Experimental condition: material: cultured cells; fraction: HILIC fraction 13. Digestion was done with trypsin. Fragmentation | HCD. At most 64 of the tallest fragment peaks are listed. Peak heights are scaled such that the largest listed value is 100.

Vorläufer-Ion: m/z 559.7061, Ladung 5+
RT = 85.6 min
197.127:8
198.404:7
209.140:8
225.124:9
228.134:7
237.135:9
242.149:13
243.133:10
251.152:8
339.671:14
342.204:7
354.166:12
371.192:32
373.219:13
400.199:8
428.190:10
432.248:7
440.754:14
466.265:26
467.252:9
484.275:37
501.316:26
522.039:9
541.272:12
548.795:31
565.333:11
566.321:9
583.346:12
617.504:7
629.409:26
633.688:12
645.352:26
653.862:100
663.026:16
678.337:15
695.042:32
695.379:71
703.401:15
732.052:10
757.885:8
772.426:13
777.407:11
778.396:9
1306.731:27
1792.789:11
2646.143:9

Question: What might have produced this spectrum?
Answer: QLELVEPSGWIHVPLTDNHKKPTR [99%]

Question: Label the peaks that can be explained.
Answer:
- 197.127: int VP
- 209.140: int HV-CO
- 225.124: b2-NH3+
- 237.135: int HV
- 242.149: b2+
- 243.133: int LE
- 251.152: int IH
- 342.204: int ELV
- 354.166: b3-NH3+
- 371.192: b3+
- 373.219: y3+
- 428.190: int PSGW
- 432.248: y7-NH3++
- 440.754: y7++
- 466.265: b4-H2O+
- 467.252: b4-NH3+
- 484.275: b4+
- 501.316: y4+
- 541.272: int PSGWI
- 548.795: y9++
- 565.333: b5-H2O+
- 566.321: b5-NH3+
- 583.346: b5+
- 629.409: y5+
- 633.688: y16+++
- 645.352: y11-NH3++
- 653.862: y11++
- 678.337: int PSGWIH
- 695.042: y18+++
- 695.379: y18+++ isotope
- 703.401: y12++
- 1306.731: y11+

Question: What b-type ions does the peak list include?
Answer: b2, b3, b4 and b5.

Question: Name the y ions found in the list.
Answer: y3, y4, y5, y7, y9, y11, y12, y16 and y18.

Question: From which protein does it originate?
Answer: Anaphase-promoting complex subunit 10 (ANAPC10, Q9UM13), residues 110 to 133.

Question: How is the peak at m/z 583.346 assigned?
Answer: m/z 583.346: b5+, the first 5 residues (QLELV), charge 1+.